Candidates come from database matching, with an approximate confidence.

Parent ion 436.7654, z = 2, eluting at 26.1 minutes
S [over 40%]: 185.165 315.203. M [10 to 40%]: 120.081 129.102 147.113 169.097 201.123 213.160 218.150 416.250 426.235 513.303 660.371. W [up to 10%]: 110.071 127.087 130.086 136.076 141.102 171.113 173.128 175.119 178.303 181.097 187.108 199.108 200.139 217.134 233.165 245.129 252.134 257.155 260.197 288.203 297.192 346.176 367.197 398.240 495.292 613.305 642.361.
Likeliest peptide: VLFPTPAK (0.99)
Mods: none
Chemical formula: C43H69N9O10
Matched intensity: 86%
Bonds covered: 6 of 7
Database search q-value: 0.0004
Measured neutral mass: 871.516 Da
Marked peaks:
- y3, 315.203
- a2, 185.165
- imm. F, 120.081
- b2, 213.160
- y1, 147.113
- y5, 513.303
- y2, 218.150
- y2-NH3, 201.123
- y6, 660.371
- y4, 416.250
- y1-H2O, 129.102
- PA internal, 169.097
- PT internal, 199.108
- y5-H2O, 495.292
- FP-CO internal, 217.134
- FP internal, 245.129
- PT-CO internal, 171.113
- y5++, 257.155
- y3-H2O, 297.192
- y1-NH3, 130.086
- PA-CO internal, 141.102
- y4-H2O, 398.240
- FPT internal, 346.176
- PT-H2O internal, 181.097
- PTPA internal, 367.197
- y2-H2O, 200.139
- y6-H2O, 642.361

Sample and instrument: The origin of the sample is Scylla paramamosain. Gill proteins extracted with 8 M urea and sonication, cleaned up, separated by SDS-PAGE in five fractions, in-gel trypsin digestion, fractions pooled; C18 nanoLC with 194 min gradient on Orbitrap Fusion Lumos, DDA HCD; MaxQuant LFQ. Enzyme used for proteolysis: trypsin. Fragment spectra were generated by HCD and measured on Orbitrap Fusion Lumos.